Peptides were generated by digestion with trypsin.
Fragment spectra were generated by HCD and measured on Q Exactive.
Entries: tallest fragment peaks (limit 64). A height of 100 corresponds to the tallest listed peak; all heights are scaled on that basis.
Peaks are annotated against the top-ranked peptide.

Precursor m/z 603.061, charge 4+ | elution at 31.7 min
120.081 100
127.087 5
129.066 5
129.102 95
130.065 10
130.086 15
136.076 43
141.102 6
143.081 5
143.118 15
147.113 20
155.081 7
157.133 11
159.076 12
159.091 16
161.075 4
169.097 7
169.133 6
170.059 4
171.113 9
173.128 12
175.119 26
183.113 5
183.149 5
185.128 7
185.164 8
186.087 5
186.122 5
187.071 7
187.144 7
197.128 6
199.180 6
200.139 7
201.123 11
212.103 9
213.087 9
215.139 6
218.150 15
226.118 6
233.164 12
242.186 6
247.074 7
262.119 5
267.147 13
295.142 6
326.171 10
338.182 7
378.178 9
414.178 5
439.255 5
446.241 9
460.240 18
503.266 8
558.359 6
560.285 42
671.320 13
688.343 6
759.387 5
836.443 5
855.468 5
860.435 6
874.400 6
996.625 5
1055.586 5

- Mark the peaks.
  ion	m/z
y1 +K	147.113
y2 +A	218.150
y4 +PM	446.241
y5 +G	503.266
y6 +G	560.285
y7 +Q	688.343
y8 +A	759.387
y9 +D	874.400
b2 +IK	242.186
b5 +STK	558.359
y1-18	129.102
y1-17	130.086
y2-18	200.139
y2-17	201.123
y7-17	671.320
internal GGP	212.103
internal FGG	262.119
internal PDL	326.171
internal PDLI	439.255
F immonium	120.081

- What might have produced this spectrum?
  IKSTKPDLIFFGGMDAQGGPMAK (99%)

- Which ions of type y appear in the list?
  y1, y2, y4, y5, y6, y7, y8 and y9.

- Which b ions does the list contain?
  b2 and b5.